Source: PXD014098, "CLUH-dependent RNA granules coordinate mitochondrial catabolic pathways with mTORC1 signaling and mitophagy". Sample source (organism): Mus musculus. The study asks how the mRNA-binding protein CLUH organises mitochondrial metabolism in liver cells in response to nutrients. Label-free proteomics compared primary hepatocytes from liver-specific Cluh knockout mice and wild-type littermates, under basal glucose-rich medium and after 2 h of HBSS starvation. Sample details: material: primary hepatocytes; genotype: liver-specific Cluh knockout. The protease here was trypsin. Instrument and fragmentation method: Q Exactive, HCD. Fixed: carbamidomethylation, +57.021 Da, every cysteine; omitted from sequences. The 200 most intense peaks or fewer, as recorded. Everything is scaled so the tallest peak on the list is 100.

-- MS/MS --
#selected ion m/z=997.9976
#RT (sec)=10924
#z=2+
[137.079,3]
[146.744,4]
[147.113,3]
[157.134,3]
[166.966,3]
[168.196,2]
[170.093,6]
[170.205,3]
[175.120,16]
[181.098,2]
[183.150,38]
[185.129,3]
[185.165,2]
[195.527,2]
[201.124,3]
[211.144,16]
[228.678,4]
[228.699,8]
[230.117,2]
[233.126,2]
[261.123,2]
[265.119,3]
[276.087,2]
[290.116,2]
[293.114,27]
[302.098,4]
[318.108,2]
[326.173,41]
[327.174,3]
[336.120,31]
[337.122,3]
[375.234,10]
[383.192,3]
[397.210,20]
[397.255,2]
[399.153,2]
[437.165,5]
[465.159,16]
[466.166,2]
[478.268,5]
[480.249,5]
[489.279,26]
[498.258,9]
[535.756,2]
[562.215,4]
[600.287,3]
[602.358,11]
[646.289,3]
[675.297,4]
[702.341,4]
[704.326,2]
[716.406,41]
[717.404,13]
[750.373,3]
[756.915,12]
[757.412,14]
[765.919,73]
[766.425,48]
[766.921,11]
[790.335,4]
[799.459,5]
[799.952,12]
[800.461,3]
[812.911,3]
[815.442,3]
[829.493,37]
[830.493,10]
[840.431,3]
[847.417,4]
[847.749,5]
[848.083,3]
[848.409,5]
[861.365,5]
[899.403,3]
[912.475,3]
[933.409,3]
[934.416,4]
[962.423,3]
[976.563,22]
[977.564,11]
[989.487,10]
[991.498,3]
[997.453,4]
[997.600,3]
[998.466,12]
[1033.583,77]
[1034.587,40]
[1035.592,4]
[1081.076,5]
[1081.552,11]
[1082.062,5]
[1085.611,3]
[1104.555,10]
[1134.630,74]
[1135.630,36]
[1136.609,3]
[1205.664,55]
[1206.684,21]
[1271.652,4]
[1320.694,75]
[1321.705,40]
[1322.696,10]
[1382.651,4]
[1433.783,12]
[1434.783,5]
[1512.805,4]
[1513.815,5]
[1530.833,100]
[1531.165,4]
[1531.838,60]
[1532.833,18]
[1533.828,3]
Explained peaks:
y14 1530.833
y9 1033.583
y12 1320.694
y10 1134.630
y14++ 765.919
y14 iso1 1531.838
y11 1205.664
y14++ iso1 766.425
PID internal 326.173
y6 716.406
y12 iso1 1321.705
y9 iso1 1034.587
PI-CO internal 183.150
y7 829.493
y10 iso1 1135.630
b3 336.120
YE internal 293.114
y4 489.279
y8 976.563
PIDA internal 397.210
y14 iso2 1532.833
PI internal 211.144
y1 175.120
b4 465.159
y14-NH3++ 757.412
y6 iso1 717.404
y14-H2O++ 756.915
y13 1433.783
y14++ iso2 766.921
y5 602.358
y8 iso1 977.564
y7 iso1 830.493
y3 375.234
parent-NH3++ 989.487
PIDAT internal 498.258
a4 437.165
y14-NH3 1513.815
b8 861.365
y13 iso1 1434.783
b6 675.297
b5 562.215
y9 iso2 1035.592
b7 790.335
a9 934.416
PID internal iso1 327.174
b9 962.423
b3 iso1 337.122
YE-CO internal 265.119
y14 iso3 1533.828
SL internal 201.124
b4 iso1 466.166
b3-H2O 318.108
Sequence: GDYEPIDATGFININSLR (very strong, 99%)
Mods: none
Molecular formula: C88H135N23O30
Intensity explained: 82%
Bonds covered: 14 of 17
Cleavage: one end was not made by the enzyme
Residues whose order the peaks leave open: G1-Y3, S16-L17